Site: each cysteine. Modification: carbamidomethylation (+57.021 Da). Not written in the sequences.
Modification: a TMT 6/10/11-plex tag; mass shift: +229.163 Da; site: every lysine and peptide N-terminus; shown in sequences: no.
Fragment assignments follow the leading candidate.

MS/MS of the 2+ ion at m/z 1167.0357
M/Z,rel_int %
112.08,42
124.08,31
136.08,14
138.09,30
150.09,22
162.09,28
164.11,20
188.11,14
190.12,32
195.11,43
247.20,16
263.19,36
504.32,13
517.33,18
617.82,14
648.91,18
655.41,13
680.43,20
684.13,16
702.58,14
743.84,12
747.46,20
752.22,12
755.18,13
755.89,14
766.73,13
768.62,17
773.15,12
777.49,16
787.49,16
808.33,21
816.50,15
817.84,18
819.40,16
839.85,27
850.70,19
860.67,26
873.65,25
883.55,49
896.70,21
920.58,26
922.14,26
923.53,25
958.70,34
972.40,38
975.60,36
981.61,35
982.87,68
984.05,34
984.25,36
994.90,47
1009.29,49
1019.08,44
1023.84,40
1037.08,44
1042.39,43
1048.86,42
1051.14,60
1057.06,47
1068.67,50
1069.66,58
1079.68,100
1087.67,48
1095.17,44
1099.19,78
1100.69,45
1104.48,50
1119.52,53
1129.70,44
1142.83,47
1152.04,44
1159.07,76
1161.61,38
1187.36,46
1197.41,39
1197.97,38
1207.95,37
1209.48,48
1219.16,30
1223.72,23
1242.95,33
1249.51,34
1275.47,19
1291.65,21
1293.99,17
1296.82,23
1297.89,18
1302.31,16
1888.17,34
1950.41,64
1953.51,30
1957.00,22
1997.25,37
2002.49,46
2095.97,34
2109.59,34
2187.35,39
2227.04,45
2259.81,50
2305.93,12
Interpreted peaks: y(9) = 1104.48 | Imm-Y = 136.08
Peptide candidates:
1. YLYMEYHSPDDNRMNR - 0.60

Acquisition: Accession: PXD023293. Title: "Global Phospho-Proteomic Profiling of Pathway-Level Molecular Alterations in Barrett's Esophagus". Taxon: Homo sapiens. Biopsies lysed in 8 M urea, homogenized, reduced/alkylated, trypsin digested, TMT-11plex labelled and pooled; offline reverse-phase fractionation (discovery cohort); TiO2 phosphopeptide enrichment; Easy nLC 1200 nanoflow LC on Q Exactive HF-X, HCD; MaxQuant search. Experimental condition: material: esophageal biopsy; multiplexed: Barrett's esophagus, paired adjacent normal and non-Barrett's control biopsies. Protease for the digest: trypsin. Instrument: Q Exactive HF-X. These are deconvoluted peaks, so an ion of higher charge, the precursor included, can appear at its 1+ m/z.